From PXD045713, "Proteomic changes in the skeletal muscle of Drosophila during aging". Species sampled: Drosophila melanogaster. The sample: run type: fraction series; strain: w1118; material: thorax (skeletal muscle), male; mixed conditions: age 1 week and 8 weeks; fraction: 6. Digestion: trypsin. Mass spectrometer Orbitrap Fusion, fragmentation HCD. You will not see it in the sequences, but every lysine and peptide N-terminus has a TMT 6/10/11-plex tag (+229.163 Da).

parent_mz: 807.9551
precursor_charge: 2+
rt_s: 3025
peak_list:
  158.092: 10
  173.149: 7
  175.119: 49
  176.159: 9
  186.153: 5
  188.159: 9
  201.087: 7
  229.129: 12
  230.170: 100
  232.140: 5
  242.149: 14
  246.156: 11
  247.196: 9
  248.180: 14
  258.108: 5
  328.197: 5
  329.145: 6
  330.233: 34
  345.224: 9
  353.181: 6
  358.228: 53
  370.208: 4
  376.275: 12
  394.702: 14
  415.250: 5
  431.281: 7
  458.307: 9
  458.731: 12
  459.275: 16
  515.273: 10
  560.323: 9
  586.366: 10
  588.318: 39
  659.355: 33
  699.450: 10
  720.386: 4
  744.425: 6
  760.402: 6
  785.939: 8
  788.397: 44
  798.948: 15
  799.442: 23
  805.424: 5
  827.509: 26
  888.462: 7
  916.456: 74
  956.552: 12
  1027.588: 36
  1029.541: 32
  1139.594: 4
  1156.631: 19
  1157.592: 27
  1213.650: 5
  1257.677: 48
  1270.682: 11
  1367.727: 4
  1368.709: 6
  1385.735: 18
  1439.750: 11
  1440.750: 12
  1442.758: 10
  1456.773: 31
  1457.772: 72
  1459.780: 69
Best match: QTEAEQLQLVAR (near certain, 99%)
Modified residues: only the fixed ones | Calculated monoisotopic mass: 1613.8940 Da | Error: +1.0 ppm | Intensity explained: 69% | Cleavages seen: 11 of 11 | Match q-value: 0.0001 | Taxon: Drosophila melanogaster | Observed mass: 1613.896 Da
Fragment annotation: y1 = 175.119 | y2 = 246.156 | y3 = 345.224 | y4 = 458.307 | y5 = 586.366 | y6 = 699.450 | y7 = 827.509 | y8 = 956.552 | y9 = 1027.588 | y10 = 1156.631 | y11 = 1257.677 | b1 = 358.228 | b2 = 459.275 | b3 = 588.318 | b4 = 659.355 | b5 = 788.397 | b6 = 916.456 | b7 = 1029.541 | b8 = 1157.592 | b9 = 1270.682 | y1-NH3 = 158.092 | y2-NH3 = 229.129 | y3-NH3 = 328.197 | b8-H2O = 1139.594 | a1 = 330.233 | a2 = 431.281 | a3 = 560.323 | a5 = 760.402 | a6 = 888.462 | p-H2O++ = 798.948 | p-NH3++ = 799.442 | int. EA = 201.087 | int. QL = 242.149 | int. EQ = 258.108 | int. AEQ = 329.145 | int. QLQ = 370.208 | cleaved tag = 230.170